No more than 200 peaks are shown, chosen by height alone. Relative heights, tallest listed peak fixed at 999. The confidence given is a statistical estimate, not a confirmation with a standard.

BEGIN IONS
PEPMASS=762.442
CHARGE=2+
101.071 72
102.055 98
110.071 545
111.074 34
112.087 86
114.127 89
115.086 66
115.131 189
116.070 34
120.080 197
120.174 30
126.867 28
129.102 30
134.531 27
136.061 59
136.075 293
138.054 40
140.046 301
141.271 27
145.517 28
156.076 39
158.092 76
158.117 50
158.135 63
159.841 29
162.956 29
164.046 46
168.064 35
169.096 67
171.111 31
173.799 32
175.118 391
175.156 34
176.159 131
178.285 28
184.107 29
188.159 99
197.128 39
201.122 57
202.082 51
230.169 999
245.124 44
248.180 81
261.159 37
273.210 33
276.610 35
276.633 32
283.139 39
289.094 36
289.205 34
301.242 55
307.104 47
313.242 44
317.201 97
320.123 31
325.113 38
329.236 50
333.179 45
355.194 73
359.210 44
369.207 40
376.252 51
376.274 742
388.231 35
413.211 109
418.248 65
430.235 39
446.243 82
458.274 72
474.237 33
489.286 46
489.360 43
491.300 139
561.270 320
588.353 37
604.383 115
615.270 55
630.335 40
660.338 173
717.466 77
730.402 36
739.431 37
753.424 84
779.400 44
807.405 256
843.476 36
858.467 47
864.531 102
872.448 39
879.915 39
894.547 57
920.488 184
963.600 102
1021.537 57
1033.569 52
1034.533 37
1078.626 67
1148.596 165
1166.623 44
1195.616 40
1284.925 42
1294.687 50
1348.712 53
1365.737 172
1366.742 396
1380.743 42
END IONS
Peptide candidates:
1. (tmt)-SEDVFILDK(tmt) - 0.99
Theoretical neutral mass: 1522.8649 Da | Share of listed intensity explained: 41% | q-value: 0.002 | Protein: Gelsolin-like domain-containing protein (NEMVEDRAFT_v1g158484, A7RGV0) | Species: Nematostella vectensis | Residues the ladder does not order: none
Interpreted peaks:
376.274	y1
491.300	y2
604.383	y3
717.466	y4
864.531	y5
963.600	y6
1078.626	y7
317.201	b1
446.243	b2
561.270	b3
660.338	b4
807.405	b5
920.488	b6
1033.569	b7
1148.596	b8
289.205	a1
418.248	a2
753.424	precursor-H2O 2+
102.055	imm. E
120.080	imm. F
230.169	cleaved tag

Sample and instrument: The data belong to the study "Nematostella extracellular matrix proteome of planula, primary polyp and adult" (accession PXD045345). Taxonomy: Nematostella vectensis. Experimental condition: material: decellularized mesoglea (extracellular matrix). The proteins underwent trypsin digestion. Mass spectrometer: Q Exactive.